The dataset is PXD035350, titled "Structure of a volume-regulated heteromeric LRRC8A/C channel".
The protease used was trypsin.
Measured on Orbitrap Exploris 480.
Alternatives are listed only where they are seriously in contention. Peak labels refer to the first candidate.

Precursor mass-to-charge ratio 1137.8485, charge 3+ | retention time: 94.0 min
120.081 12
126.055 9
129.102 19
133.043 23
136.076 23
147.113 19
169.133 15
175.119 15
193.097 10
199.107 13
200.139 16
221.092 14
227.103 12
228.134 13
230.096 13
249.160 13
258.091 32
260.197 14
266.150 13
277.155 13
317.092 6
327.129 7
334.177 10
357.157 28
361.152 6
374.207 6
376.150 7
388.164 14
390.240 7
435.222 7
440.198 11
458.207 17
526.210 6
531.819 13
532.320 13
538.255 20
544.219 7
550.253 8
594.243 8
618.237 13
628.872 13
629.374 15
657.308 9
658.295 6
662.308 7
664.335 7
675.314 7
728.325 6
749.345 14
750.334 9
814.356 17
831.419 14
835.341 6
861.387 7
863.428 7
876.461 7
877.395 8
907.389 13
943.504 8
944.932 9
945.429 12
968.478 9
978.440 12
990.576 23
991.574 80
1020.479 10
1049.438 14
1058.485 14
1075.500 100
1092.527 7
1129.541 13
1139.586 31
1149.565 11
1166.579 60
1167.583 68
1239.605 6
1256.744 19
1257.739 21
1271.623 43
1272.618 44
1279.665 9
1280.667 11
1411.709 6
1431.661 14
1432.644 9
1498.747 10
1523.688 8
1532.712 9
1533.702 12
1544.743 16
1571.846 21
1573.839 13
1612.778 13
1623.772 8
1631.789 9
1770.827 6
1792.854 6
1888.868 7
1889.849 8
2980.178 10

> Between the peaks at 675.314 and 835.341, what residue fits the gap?
Subtraction gives 160.027, which matches the residue mass of cysteine (C) with carbamidomethylation (160.031).

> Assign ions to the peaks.
147.113 (y1+ +K), 662.308 (y6+), 749.345 (y7+ +S), 877.395 (y8+ +Q), 978.440 (y9+ +T), 1075.500 (y10+ +P), 538.255 (y10++), 1271.623 (y12+ +PV), 1431.661 (y13+ +C[+57.0215]), 1532.712 (y14+ +T), 1631.789 (y15+ +V), 1888.868 (y17+ +PC[+57.0215]), 944.932 (y17++), 228.134 (b2+ +NL), 388.164 (b3+ +C[+57.0215]), 675.314 (b6+ +SSL), 835.341 (b7+ +C[+57.0215]), 1049.438 (b9+ +VD), 1523.688 (b13+), 129.102 (y1-H2O+), 1058.485 (y10-NH3+), 544.219 (b5-H2O+), 657.308 (b6-H2O+), 658.295 (b6-NH3+), 200.139 (a2+), 357.157 (internal-PC[+57.0215]V), 361.152 (internal-LC[+57.0215]S), 374.207 (internal-PYL), 376.150 (internal-DPY), 458.207 (internal-TPC[+57.0215]V), 618.237 (internal-PC[+57.0215]VTC[+57.0215]), 133.043 (immonium C(cam)), 136.076 (immonium Y), 945.429 (y17++ isotope), 1272.618 (y12+ isotope)

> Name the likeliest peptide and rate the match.
1. NLC[+57.0215]SSLC[+57.0215]VDPYLTPC[+57.0215]VTC[+57.0215]PVPTQSGQENSK, 99%

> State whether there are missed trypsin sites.
Zero missed sites.

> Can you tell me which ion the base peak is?
Peak m/z 1075.500 -> y10+: the last 10 residues (PTQSGQENSK), charge 1+.

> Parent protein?
TATA-binding protein-associated factor 172 (BTAF1, O14981, Homo sapiens), residues 922 to 951 (other genes whose proteins hold it: 1).

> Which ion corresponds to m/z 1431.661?
The ion y13+ gives the peak at m/z 1431.661; it corresponds to the last 13 residues (CPVPTQSGQENSK), charge 1+.